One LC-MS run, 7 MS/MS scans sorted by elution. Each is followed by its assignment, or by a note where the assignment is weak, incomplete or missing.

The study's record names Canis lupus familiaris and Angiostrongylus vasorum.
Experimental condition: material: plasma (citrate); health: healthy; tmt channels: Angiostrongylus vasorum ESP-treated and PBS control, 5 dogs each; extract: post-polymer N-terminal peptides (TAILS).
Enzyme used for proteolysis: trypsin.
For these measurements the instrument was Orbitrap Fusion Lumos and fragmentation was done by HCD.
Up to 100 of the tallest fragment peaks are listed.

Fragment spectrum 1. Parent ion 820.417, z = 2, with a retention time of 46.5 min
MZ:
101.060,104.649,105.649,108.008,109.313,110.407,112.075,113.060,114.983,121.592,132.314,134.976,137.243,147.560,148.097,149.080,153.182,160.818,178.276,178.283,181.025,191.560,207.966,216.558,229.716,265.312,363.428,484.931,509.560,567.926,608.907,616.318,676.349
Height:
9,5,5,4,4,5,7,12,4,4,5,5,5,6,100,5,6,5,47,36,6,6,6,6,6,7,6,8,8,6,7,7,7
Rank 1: no reliable match
Measured neutral mass: 1638.819 Da

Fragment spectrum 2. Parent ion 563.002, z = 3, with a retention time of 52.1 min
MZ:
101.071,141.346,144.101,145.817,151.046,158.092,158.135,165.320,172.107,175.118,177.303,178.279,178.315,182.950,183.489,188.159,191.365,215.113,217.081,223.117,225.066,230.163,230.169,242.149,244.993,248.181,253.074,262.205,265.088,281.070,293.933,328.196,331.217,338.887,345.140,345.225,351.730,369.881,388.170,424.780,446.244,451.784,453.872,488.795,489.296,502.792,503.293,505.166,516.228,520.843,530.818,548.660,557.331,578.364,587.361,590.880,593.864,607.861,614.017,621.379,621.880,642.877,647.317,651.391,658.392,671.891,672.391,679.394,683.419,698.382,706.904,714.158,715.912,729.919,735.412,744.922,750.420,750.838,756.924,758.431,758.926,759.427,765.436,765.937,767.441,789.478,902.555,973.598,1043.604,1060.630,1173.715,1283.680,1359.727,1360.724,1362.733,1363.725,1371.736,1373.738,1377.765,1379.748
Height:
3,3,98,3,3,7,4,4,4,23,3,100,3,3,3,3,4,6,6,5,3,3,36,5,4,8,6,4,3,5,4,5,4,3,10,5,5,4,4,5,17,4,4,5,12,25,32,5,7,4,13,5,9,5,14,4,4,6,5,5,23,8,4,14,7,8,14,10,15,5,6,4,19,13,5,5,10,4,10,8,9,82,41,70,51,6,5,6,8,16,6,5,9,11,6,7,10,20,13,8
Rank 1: [+229.1629]-TDSNK[+229.1629]PLQLGR
How sure: probable, 90%
Mods: a TMT 6/10/11-plex tag on the N-terminus and a TMT 6/10/11-plex tag on K5
Molecular formula: C67[13C]8H129N19[15N]2O22
Explained intensity: 16%
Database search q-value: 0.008
Measured neutral mass: 1685.984 Da
Order not fixed by the main ion series: S3-N4, P6-L7, L9-G10
Peak identities: 101.071 (Imm-Q) | 158.092 (y1-NH3+) | 175.118 (y1+) | 215.113 (y2-NH3+) | 230.169 (tag ion) | 328.196 (y3-NH3+) | 331.217 (b1+) | 345.225 (y3+) | 446.244 (b2+) | 502.792 (b5++) | 520.843 (y7++) | 557.331 (parent-NH3+++) | 607.861 (b7++) | 621.379 (y9++) | 647.317 (b4+) | 671.891 (b8++) | 683.419 (y6+)

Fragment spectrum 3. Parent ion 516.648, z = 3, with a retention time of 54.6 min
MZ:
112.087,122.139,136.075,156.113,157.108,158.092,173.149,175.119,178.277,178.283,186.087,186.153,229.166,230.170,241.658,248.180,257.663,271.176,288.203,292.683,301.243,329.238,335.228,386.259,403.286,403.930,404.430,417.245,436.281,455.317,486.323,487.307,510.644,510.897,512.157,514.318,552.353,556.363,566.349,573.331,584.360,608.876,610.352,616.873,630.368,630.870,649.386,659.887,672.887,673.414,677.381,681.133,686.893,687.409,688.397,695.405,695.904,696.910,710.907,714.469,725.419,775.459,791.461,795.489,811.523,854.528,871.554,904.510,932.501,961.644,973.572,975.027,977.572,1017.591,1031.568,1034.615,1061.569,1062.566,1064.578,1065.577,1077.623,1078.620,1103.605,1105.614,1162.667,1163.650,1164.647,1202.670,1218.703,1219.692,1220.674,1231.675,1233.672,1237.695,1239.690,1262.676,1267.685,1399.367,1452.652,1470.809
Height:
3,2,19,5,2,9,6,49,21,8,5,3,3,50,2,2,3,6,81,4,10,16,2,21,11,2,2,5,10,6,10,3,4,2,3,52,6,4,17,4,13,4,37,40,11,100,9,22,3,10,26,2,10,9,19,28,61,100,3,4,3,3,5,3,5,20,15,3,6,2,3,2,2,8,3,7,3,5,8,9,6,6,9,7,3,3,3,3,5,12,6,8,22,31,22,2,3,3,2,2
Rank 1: [+229.1629]-VGQYPK[+229.1629]ELR
How sure: confident, 99%
Mods: a TMT 6/10/11-plex tag on the N-terminus and a TMT 6/10/11-plex tag on K6
Molecular formula: C65[13C]8H120N16[15N]2O18
Explained intensity: 51%
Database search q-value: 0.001
Measured neutral mass: 1546.922 Da
Order not fixed by the main ion series: P5-K6
Peak identities: 112.087 (Imm-R-NH3) | 136.075 (Imm-Y) | 157.108 (y1-H2O+) | 158.092 (y1-NH3+) | 175.119 (y1+) | 186.087 (int. GQ) | 230.170 (tag ion) | 271.176 (y2-NH3+) | 288.203 (y2+) | 301.243 (a1+) | 329.238 (b1+) | 386.259 (b2+) | 417.245 (y3+) | 436.281 (y5++) | 455.317 (int. PK[+229.1629]) | 486.323 (a3+) | 487.307 (int. K[+229.1629]E) | 510.644 (parent-H2O+++) | 514.318 (b3+) | 566.349 (b6++) | 573.331 (y7-NH3++) | 584.360 (int. PK[+229.1629]E) | 610.352 (y8++) | 630.870 (b7++) | 649.386 (a4+) | 677.381 (b4+) | 687.409 (b8++) | 854.528 (y5-NH3+) | 871.554 (y5+) | 1017.591 (y6-NH3+) | 1034.615 (y6+) | 1162.667 (y7+) | 1202.670 (y8-NH3+) | 1219.692 (y8+)

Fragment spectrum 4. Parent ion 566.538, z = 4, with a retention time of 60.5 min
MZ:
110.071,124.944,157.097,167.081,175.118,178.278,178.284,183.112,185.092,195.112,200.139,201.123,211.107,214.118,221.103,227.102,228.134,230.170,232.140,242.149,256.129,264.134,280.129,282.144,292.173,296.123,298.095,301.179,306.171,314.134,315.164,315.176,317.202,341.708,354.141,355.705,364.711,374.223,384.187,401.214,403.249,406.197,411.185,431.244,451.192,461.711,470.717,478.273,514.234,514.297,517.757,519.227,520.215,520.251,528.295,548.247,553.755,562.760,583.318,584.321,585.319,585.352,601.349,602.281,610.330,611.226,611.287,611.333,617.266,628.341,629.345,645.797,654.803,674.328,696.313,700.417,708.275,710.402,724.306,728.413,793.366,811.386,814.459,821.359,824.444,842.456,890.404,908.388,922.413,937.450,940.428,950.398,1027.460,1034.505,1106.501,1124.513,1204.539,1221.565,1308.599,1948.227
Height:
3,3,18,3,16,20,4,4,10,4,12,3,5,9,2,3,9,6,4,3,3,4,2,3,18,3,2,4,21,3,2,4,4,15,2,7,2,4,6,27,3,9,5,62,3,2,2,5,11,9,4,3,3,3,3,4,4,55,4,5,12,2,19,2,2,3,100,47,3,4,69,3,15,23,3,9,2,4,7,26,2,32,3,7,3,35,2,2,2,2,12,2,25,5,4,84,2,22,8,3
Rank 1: [+229.1629]-SGGPTVNLSPPSEHC[+57.0215]IPER
How sure: confident, 99%
Mods: a TMT 6/10/11-plex tag on the N-terminus and carbamidomethylation on C15
Molecular formula: C93[13C]4H156N27[15N]O32S
Explained intensity: 82%
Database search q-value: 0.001
Measured neutral mass: 2262.123 Da
Order not fixed by the main ion series: P17-E18
Peak identities: 110.071 (Imm-H) | 157.097 (int. SP-CO) | 167.081 (int. SP-H2O) | 175.118 (y1+) | 183.112 (int. TV-H2O) | 185.092 (int. SP) | 195.112 (int. PP) | 200.139 (int. NL-CO) | 201.123 (int. TV) | 214.118 (int. VN) | 227.102 (int. PE) | 228.134 (int. NL) | 230.170 (tag ion) | 256.129 (int. GPT) | 264.134 (int. SPP-H2O) | 282.144 (int. SPP) | 296.123 (int. PSE-H2O) | 298.095 (int. HC[+57.0215]) | 314.134 (int. PSE) | 315.164 (int. TVN) | 317.202 (b1+) | 354.141 (int. SEH) | 374.223 (b2+) | 384.187 (y3-NH3+) | 401.214 (y3+) | 403.249 (a3+) | 406.197 (y6++) | 411.185 (int. PPSE) | 431.244 (b3+) | 451.192 (int. PSEH) | 461.711 (y7-H2O++) | 470.717 (y7++) | 514.234 (y8++) | 514.297 (y4+) | 528.295 (b4+) | 548.247 (int. PPSEH) | 553.755 (y9-H2O++) | 562.760 (y9++) | 601.349 (a5+) | 602.281 (y10-H2O++) | 611.226 (int. PSEHC[+57.0215]) | 611.287 (y10++) | 611.333 (b5-H2O+) | 629.345 (b5+) | 645.797 (y11-H2O++) | 654.803 (y11++) | 674.328 (y5+) | 700.417 (a6+) | 708.275 (int. PPSEHC[+57.0215]) | 710.402 (b6-H2O+) | 724.306 (int. PSEHC[+57.0215]I) | 728.413 (b6+) | 811.386 (y6+) | 814.459 (a7+) | 824.444 (b7-H2O+) | 842.456 (b7+) | 922.413 (y7-H2O+) | 940.428 (y7+) | 1027.460 (y8+) | 1106.501 (y9-H2O+) | 1124.513 (y9+) | 1204.539 (y10-NH3+) | 1221.565 (y10+) | 1308.599 (y11+)

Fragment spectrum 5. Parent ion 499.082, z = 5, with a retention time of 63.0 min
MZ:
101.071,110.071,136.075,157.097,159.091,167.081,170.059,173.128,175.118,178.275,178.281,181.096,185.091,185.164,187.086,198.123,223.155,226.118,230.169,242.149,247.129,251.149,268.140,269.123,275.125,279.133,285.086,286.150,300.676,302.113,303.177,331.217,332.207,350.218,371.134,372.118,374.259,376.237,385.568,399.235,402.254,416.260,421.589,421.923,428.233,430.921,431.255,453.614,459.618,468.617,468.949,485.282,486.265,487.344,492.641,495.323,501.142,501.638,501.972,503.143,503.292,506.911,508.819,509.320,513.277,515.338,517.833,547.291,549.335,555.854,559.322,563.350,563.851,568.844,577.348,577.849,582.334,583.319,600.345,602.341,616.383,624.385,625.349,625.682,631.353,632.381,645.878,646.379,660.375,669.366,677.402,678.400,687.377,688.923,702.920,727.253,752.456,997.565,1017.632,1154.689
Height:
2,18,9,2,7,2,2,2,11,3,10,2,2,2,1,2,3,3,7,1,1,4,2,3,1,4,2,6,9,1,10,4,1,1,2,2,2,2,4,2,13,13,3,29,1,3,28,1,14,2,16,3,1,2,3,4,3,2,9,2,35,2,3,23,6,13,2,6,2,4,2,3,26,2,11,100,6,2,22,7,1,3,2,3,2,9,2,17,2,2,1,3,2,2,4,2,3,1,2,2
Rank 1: [+229.1629]-STEIK[+229.1629]HHIVWDSPSLQR
How sure: confident, 99%
Mods: a TMT 6/10/11-plex tag on the N-terminus and a TMT 6/10/11-plex tag on K5
Molecular formula: C106[13C]8H181N29[15N]2O31
Explained intensity: 64%
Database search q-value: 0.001
Measured neutral mass: 2490.374 Da
Order not fixed by the main ion series: S1-E3, W10-D11
Peak identities: 101.071 (Imm-Q) | 110.071 (Imm-H) | 157.097 (int. SP-CO) | 159.091 (Imm-W) | 167.081 (int. SP-H2O) | 175.118 (y1+) | 185.091 (int. SP) | 223.155 (int. HI-CO) | 230.169 (tag ion) | 242.149 (int. LQ) | 247.129 (int. HH-CO) | 251.149 (int. HI) | 275.125 (int. HH) | 286.150 (y2-NH3+) | 300.676 (y5++) | 302.113 (int. WD) | 303.177 (y2+) | 350.218 (int. HIV) | 385.568 (b6+++) | 399.235 (y3-NH3+) | 416.260 (y3+) | 431.255 (b7+++) | 468.949 (b8+++) | 485.282 (y4-H2O+) | 486.265 (y4-NH3+) | 495.323 (int. K[+229.1629]H) | 501.972 (b9+++) | 503.292 (y4+) | 509.320 (b5++) | 547.291 (b3+) | 568.844 (b6-H2O++) | 577.849 (b6++) | 582.334 (y5-H2O+) | 583.319 (y5-NH3+) | 600.345 (y5+) | 602.341 (b11+++) | 631.353 (b12+++) | 632.381 (a4+) | 646.379 (b7++) | 660.375 (b4+) | 669.366 (y6-H2O+) | 687.377 (y6+) | 702.920 (b8++) | 752.456 (b9++) | 1017.632 (b5+) | 1154.689 (b6+)

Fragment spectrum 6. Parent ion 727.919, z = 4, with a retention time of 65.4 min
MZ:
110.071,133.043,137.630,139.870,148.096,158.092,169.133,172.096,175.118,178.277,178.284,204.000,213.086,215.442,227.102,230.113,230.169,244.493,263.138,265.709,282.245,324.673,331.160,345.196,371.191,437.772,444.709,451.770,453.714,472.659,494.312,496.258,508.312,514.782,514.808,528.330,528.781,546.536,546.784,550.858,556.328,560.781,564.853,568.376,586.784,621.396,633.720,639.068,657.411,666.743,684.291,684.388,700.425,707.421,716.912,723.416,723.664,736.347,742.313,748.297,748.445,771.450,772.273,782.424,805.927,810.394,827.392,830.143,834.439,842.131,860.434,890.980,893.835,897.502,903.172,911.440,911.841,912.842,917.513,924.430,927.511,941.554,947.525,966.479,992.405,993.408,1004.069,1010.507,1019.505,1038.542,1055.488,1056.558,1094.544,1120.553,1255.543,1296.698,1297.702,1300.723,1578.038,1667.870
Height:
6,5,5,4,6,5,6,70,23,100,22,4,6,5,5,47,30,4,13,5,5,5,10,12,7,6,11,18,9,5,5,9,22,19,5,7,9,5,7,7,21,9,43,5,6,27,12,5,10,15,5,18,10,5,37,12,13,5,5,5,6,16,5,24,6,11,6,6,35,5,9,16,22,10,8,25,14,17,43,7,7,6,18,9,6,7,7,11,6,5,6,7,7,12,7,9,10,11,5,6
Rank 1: [+229.1629]-GEK[+229.1629]ELLIGNEK[+229.1629]VTSGSTTTTR
How sure: confident, 99%
Mods: a TMT 6/10/11-plex tag on the N-terminus, a TMT 6/10/11-plex tag on K3 and a TMT 6/10/11-plex tag on K11
Molecular formula: C116[13C]12H221N30[15N]3O42
Explained intensity: 32%
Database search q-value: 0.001
Measured neutral mass: 2907.647 Da
Order not fixed by the main ion series: G1-E4, N9-E10, S14-G15, S16-T20
Peak identities: 158.092 (y1-NH3+) | 175.118 (y1+) | 230.169 (tag ion) | 451.770 (b4++) | 508.312 (b5++) | 564.853 (b6++) | 621.396 (b7++) | 633.720 (b11+++) | 666.743 (b12+++) | 684.388 (y11++) | 700.425 (b13+++) | 723.416 (parent-H2O++++) | 723.664 (parent-NH3++++) | 748.445 (b15+++) | 771.450 (b10++) | 805.927 (y13++) | 810.394 (y8+) | 834.439 (y14++) | 890.980 (y15++) | 911.440 (y9+) | 947.525 (y16++) | 1004.069 (y17++) | 1010.507 (y10+) | 1667.870 (y14+)

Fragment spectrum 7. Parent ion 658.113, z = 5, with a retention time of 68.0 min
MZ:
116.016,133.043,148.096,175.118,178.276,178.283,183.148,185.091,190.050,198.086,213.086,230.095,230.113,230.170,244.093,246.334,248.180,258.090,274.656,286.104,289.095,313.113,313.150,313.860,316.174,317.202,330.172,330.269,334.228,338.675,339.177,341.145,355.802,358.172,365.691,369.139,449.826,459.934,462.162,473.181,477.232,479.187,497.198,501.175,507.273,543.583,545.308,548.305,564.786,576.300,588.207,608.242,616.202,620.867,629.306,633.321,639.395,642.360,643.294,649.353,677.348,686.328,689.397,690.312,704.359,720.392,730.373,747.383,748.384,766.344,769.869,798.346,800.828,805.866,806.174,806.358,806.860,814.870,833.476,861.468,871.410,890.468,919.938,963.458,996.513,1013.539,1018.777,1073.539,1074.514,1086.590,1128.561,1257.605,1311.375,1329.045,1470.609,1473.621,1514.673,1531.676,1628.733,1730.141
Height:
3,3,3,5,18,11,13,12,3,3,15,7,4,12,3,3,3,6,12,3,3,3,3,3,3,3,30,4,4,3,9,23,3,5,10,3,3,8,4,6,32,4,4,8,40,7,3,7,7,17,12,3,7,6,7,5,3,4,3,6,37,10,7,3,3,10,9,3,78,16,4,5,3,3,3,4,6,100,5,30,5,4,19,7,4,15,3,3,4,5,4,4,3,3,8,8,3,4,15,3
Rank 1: [+229.1629]-SC[+57.0215]VTAIPDQC[+57.0215]SPLPC[+57.0215]NEDGYK[+229.1629]TC[+57.0215]R
How sure: confident, 99%
Mods: a TMT 6/10/11-plex tag on the N-terminus, carbamidomethylation on C2, carbamidomethylation on C10, carbamidomethylation on C15, a TMT 6/10/11-plex tag on K21 and carbamidomethylation on C23
Molecular formula: C130[13C]8H222N36[15N]2O46S4
Explained intensity: 69%
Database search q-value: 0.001
Measured neutral mass: 3285.529 Da
Order not fixed by the main ion series: P7-D8, Q9-C10, G19-C23
Peak identities: 133.043 (Imm-C(cam)) | 175.118 (y1+) | 185.091 (int. SP) | 213.086 (int. PD) | 230.095 (int. PC[+57.0215]-CO) | 230.170 (tag ion) | 244.093 (int. DQ) | 258.090 (int. PC[+57.0215]) | 289.095 (int. QC[+57.0215]) | 317.202 (b1+) | 341.145 (int. PDQ) | 473.181 (int. QC[+57.0215]SP) | 477.232 (b2+) | 501.175 (int. PDQC[+57.0215]) | 507.273 (y6++) | 543.583 (y11+++) | 548.305 (a3+) | 564.786 (y7++) | 576.300 (b3+) | 588.207 (int. PDQC[+57.0215]S) | 616.202 (int. PC[+57.0215]NED) | 629.306 (y8++) | 649.353 (a4+) | 677.348 (b4+) | 686.328 (y9++) | 720.392 (a5+) | 730.373 (b5-H2O+) | 748.384 (b5+) | 766.344 (y10++) | 805.866 (y11-H2O++) | 806.358 (y11-NH3++) | 806.860 (y11-NH3++ M+1) | 814.870 (y11++) | 833.476 (a6+) | 861.468 (b6+) | 871.410 (y12++) | 919.938 (y13++) | 963.458 (y14++) | 996.513 (y6-NH3+) | 1013.539 (y6+) | 1073.539 (b8+) | 1128.561 (y7+) | 1257.605 (y8+) | 1531.676 (y10+) | 1628.733 (y11+)